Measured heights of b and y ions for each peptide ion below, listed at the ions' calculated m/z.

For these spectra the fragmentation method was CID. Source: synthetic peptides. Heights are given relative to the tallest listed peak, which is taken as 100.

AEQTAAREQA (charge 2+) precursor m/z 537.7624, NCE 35
[
1. (874.44, 4) <y8>
2. (857.41, 10) <b8>
3. (746.38, 21) <y7>
4. (728.37, 7) <b7>
5. (645.33, 32) <y6>
6. (574.29, 41) <y5>
7. (572.27, 4) <b6>
8. (503.26, 21) <y4>
9. (502.24, 32) <y9++>
10. (501.23, 15) <b5>
11. (493.24, 100) <b9++>
12. (437.72, 35) <y8++>
13. (430.19, 22) <b4>
14. (429.21, 10) <b8++>
15. (347.16, 2) <y3>
16. (329.15, 15) <b3>
17. (218.11, 3) <y2>
18. (201.09, 10) <b2>
]

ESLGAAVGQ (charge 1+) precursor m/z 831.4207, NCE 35
[
1. (702.38, 2) <y8>
2. (685.35, 42) <b8>
3. (628.33, 100) <b7>
4. (615.35, 23) <y7>
5. (529.26, 32) <b6>
6. (502.26, 9) <y6>
7. (458.22, 3) <b5>
8. (445.24, 3) <y5>
9. (387.19, 1) <b4>
10. (374.20, 7) <y4>
11. (330.17, 2) <b3>
12. (303.17, 2) <y3>
]

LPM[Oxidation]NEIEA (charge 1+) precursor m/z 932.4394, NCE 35
[
1. (843.39, 100) <b7>
2. (819.36, 17) <y7>
3. (722.30, 8) <y6>
4. (714.35, 83) <b6>
5. (601.27, 53) <b5>
6. (575.27, 2) <y5>
7. (472.22, 7) <b4>
8. (358.18, 2) <b3>
]

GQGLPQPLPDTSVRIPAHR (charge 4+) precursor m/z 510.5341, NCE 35
[
1. (791.44, 3) <b8>
2. (729.91, 45) <y13++>
3. (681.39, 1) <y12++>
4. (678.36, 5) <b7>
5. (661.37, 2) <y18+++>
6. (624.84, 100) <y11++>
7. (618.68, 28) <y17+++>
8. (599.68, 2) <y16+++>
9. (581.30, 10) <b6>
10. (576.32, 2) <y10++>
11. (561.98, 59) <y15+++>
12. (529.63, 1) <y14+++>
13. (518.80, 2) <y9++>
14. (486.94, 23) <y13+++>
15. (468.28, 1) <y8++>
16. (453.25, 2) <b5>
17. (424.76, 1) <y7++>
18. (416.90, 24) <y11+++>
19. (383.21, 5) <y3>
20. (356.19, 14) <b4>
21. (243.11, 2) <b3>
22. (186.09, 4) <b2>
]

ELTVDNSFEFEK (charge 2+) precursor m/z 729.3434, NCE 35
[
1. (1311.57, 3) <b11>
2. (1215.55, 28) <y10>
3. (1182.53, 2) <b10>
4. (1114.51, 23) <y9>
5. (1035.46, 4) <b9>
6. (1015.44, 100) <y8>
7. (906.42, 1) <b8>
8. (900.41, 32) <y7>
9. (786.37, 20) <y6>
10. (759.35, 1) <b7>
11. (699.33, 16) <y5>
12. (672.32, 2) <b6>
13. (664.82, 4) <y11++>
14. (608.28, 29) <y10++>
15. (558.28, 8) <b5>
16. (552.27, 15) <y4>
17. (443.25, 3) <b4>
18. (423.22, 23) <y3>
19. (344.18, 5) <b3>
20. (276.16, 6) <y2>
21. (243.13, 5) <b2>
]